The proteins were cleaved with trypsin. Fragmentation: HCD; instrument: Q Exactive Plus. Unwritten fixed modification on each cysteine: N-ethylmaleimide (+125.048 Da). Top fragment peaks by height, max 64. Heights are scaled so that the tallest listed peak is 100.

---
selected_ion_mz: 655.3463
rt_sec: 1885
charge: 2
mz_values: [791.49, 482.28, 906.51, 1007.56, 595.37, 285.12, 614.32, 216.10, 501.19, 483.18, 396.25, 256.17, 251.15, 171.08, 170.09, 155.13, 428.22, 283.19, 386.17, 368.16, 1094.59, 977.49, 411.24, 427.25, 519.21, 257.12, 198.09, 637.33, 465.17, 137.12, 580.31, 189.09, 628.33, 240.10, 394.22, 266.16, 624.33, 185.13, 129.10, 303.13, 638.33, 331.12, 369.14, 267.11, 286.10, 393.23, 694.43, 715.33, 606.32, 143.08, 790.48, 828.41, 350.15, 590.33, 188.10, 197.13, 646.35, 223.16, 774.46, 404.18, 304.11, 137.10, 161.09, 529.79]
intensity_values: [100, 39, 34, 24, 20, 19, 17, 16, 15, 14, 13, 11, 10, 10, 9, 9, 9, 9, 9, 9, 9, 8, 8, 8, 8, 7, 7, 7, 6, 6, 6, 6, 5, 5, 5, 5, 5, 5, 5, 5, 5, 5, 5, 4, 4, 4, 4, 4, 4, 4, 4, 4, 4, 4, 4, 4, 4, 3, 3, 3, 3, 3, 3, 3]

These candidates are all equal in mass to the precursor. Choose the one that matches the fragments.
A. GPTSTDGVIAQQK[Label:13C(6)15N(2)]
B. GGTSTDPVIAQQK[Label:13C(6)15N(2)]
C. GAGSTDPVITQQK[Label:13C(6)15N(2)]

Final answer: B, GGTSTDPVIAQQK[Label:13C(6)15N(2)]. Match counts for b and y ions: 8 for A, 17 for B and 3 for C.

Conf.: very high, 99%
What each peak is:
- 137.12: y1-H2O
- 155.13: y1
- 161.09: internal TS-CO
- 171.08: internal TS-H2O
- 185.13: internal IA
- 188.10: a3
- 189.09: internal TS
- 197.13: internal PV
- 198.09: b3-H2O
- 216.10: b3
- 257.12: internal QQ
- 266.16: y2-NH3
- 283.19: y2
- 285.12: b4-H2O
- 286.10: internal STD-H2O
- 303.13: b4
- 304.11: internal STD
- 386.17: b5-H2O
- 393.23: y3-H2O
- 394.22: y3-NH3
- 396.25: y7(2+)
- 404.18: b5
- 411.24: y3
- 482.28: y4
- 501.19: b6-H2O
- 519.21: b6
- 595.37: y5
- 646.35: parent-H2O(2+)
- 694.43: y6
- 715.33: b8
- 774.46: y7-NH3
- 791.49: y7
- 828.41: b9
- 906.51: y8
- 1007.56: y9
- 1094.59: y10